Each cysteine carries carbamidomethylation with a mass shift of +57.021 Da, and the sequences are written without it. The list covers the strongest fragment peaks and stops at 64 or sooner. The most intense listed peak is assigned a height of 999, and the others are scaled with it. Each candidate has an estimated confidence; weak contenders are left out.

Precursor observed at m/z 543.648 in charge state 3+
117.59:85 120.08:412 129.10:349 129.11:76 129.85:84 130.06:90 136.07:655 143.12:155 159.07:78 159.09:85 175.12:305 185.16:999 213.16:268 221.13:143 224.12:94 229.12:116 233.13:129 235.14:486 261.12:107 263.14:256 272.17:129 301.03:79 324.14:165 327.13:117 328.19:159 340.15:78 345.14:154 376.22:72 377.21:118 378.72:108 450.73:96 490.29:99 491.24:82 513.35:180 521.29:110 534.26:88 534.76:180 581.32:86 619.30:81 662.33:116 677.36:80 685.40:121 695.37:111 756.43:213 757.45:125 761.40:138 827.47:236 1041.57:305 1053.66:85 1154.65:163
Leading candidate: VIYVIDVAAGDKIPR (prob. 99%)
Molecular formula: C75H125N19O21; Intensity explained: 55%
Ion assignments:
a2: 185.16
Imm-Y: 136.07
int. YV-CO: 235.14
y10: 1041.57
y1: 175.12
b2: 213.16
int. YV: 263.14
y8: 827.47
y7: 756.43
y4: 513.35
y11: 1154.65
int. VID: 328.19
y2: 272.17
y6: 685.40
int. ID: 229.12
y10++: 521.29
y7++: 378.72
b3: 376.22

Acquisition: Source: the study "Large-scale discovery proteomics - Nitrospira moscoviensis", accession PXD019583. The sample is from Nitrospira moscoviensis. The sample: run type: fraction series; strain: M-1; genome: NZ_CP011801.1; material: cells; medium: NOB mineral salts medium with nitrite; setting: membrane bioreactor, steady state; extract: soluble protein fraction, high pH reversed-phase fractionated; fraction: high pH fraction 8. The proteins had been digested by trypsin. Spectra from Q Exactive.